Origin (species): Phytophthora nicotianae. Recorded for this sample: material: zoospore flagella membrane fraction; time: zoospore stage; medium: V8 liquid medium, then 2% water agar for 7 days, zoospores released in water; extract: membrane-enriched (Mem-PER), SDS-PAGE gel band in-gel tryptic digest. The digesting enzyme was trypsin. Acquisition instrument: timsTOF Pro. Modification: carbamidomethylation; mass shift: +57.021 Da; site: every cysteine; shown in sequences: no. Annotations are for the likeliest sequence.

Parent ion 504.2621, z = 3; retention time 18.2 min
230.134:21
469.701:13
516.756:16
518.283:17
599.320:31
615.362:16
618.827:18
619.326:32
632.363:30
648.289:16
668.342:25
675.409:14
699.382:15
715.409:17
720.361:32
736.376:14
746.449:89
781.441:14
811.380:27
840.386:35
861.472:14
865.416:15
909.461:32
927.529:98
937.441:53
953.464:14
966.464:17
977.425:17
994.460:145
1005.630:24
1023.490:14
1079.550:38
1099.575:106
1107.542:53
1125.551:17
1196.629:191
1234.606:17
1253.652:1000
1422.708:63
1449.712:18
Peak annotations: 518.28 y_4, 927.53 y_8, 1099.58 y_10 +GD, 1196.63 y_11 +P, 1253.65 y_12 +G, 1422.71 y_13-NH3
Possible sequences:
1) AWGPGDGRPVEELK (prob. 90%)
PTMs: none
Calculated monoisotopic mass: 1509.7576 Da
Bond coverage: 5 of 13
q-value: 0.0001
Neutral mass: 1509.764 Da